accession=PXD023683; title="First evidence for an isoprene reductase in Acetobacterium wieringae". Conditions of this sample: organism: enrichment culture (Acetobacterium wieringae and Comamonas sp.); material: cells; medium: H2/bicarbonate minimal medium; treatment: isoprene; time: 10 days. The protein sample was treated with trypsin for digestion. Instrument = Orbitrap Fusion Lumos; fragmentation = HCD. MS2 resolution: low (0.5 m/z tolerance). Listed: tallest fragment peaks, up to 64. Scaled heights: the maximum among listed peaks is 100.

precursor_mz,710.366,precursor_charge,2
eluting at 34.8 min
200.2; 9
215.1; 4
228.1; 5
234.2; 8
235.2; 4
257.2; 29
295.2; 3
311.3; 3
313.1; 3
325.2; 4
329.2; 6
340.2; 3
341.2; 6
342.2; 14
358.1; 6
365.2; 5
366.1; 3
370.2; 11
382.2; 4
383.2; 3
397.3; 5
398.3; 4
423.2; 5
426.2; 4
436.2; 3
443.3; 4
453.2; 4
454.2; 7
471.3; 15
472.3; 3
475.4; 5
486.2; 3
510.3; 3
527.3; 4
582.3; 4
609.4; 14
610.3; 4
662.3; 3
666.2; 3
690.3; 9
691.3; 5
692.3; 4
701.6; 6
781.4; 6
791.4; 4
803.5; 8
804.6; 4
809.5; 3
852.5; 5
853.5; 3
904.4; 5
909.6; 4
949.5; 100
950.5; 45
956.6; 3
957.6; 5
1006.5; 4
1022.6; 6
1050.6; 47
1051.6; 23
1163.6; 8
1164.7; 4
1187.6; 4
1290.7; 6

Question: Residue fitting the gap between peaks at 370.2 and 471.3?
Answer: With a residue mass of 101.0, threonine (T) matches the gap of 101.1.

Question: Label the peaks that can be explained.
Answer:
423.2  y(3) +YIK
609.4  y(4) +W
781.4  y(6) +GD
852.5  y(7) +A
949.5  y(8) +P
475.4  y(8)(2+)
1050.6  y(9) +T
1163.6  y(10) +I
582.3  y(10)(2+)
257.2  b(3) +AAN
370.2  b(4) +I
471.3  b(5) +T
453.2  b(5)-H2O
454.2  b(5)-NH3
342.2  a(4)
443.3  a(5)
472.3  b(5)+i
610.3  y(4)+i
853.5  y(7)+i
950.5  y(8)+i
1051.6  y(9)+i
1164.7  y(10)+i

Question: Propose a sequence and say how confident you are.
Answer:
- AANITPAGDWYIK: very strong

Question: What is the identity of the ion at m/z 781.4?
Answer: The annotation at m/z 781.4 is y(6), which stands for the last 6 residues (GDWYIK), charge 1+.

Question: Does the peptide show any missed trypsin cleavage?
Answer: No missed cleavages.